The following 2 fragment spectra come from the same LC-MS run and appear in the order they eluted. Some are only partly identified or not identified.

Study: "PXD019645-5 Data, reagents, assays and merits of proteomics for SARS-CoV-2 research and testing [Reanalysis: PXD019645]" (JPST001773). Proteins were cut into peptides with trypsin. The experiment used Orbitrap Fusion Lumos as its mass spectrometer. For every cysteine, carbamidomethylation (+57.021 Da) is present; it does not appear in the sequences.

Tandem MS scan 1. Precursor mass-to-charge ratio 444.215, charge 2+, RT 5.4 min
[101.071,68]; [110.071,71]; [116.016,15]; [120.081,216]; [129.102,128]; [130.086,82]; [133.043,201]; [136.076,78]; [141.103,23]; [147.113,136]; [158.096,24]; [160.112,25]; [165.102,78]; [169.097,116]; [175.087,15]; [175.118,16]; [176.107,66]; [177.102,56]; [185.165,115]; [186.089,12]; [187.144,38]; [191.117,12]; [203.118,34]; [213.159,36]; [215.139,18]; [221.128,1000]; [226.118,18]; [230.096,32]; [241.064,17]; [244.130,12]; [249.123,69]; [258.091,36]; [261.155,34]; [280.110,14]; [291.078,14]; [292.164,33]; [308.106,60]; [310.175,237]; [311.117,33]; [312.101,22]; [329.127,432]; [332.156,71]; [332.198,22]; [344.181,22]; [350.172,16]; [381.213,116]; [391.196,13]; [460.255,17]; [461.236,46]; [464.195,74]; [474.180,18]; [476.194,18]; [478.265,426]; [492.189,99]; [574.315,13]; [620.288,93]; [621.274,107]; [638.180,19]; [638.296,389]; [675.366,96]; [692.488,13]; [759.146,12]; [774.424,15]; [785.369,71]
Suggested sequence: unknown
Neutral mass: 886.415 Da

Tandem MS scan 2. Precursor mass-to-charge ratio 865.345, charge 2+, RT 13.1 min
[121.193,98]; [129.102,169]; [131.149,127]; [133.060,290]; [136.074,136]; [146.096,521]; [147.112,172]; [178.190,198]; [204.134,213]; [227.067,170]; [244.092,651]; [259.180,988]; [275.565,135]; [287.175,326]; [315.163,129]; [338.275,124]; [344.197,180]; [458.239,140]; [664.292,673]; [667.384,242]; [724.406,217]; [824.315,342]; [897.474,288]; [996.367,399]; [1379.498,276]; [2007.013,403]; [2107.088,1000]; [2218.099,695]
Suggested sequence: none found
Neutral mass: 1728.675 Da